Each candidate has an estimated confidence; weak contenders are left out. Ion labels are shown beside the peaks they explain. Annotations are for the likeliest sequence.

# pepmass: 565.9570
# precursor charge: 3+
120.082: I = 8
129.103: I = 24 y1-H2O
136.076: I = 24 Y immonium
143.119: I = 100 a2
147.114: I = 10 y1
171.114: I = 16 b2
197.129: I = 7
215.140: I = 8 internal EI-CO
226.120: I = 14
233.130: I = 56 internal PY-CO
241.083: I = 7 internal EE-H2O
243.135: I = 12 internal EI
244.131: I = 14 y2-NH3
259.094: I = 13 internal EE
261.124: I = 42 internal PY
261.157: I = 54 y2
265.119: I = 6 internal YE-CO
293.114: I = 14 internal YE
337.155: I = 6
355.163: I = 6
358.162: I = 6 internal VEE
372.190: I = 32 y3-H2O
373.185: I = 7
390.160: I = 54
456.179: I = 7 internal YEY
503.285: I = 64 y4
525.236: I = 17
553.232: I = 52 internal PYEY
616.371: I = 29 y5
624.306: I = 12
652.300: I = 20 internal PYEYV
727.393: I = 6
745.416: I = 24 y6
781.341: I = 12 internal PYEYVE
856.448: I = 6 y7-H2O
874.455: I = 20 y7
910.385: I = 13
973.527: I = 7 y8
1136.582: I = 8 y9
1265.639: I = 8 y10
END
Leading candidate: GIPYEYVEEILENK - 99%
Mods: none
Elemental formula: C78H118N16O26
Mass error: +5.2 ppm
Explained intensity: 82%
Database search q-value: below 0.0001
Neutral mass: 1694.849 Da
Stretches of unproven order: G1-I2, P3-Y4, L11-E12

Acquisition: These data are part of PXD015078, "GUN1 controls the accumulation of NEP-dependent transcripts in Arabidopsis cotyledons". Sample origin: Arabidopsis thaliana. Sample conditions: strain: Col-0; genotype: wild type; material: seedlings (cotyledons); treatment: none (no lincomycin); time: 6 days after sowing; extract: soluble protein fraction. Digestion protease: trypsin. Instrument | Q Exactive.